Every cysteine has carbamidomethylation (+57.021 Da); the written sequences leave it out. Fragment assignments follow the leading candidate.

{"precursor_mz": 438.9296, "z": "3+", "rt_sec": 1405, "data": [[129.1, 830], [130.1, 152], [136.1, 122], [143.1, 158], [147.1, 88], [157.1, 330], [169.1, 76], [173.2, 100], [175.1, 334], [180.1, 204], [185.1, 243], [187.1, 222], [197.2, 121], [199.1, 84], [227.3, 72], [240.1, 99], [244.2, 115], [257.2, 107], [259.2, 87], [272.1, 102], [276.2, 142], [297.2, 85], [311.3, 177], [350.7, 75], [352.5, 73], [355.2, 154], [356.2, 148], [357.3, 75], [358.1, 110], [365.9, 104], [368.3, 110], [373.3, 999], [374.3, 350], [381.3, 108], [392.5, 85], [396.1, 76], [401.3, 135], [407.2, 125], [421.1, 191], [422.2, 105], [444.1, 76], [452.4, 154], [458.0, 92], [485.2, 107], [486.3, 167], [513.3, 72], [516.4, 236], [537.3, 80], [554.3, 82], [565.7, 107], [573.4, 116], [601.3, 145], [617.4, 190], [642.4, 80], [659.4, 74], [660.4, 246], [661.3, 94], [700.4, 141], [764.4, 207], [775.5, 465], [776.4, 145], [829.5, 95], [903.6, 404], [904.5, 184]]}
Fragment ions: 373.3 y3+ | 775.5 y7+ | 903.6 y8+ | 374.3 y3+ 13C | 175.1 y1+ | 157.1 y1-H2O+ or a2+ | 660.4 y6+ | 185.1 b2+ | 516.4 y9++ | 187.1 y3++ | 904.5 y8+ 13C | 486.3 y4+ | 452.4 y8++ | 355.2 y3-H2O+ | 601.3 y11++ | 776.4 y7+ 13C | 276.2 y2+ | 573.4 y5+ | 829.5 b8+ | 661.3 y6+ 13C | 259.2 y2-NH3+
Call: LAVKKDSSLPTR
Confidence in the match: near certain
Next best: -
Formula: C57H103N17O18 | Intensity explained: 49% | Taxon: Mus musculus | Residues the ladder does not order: none

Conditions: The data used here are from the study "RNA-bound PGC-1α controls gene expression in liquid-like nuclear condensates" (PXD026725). The sample was obtained from Mus musculus. Cleavage enzyme: trypsin. Fragment masses are of low resolution, good to about 0.5 m/z.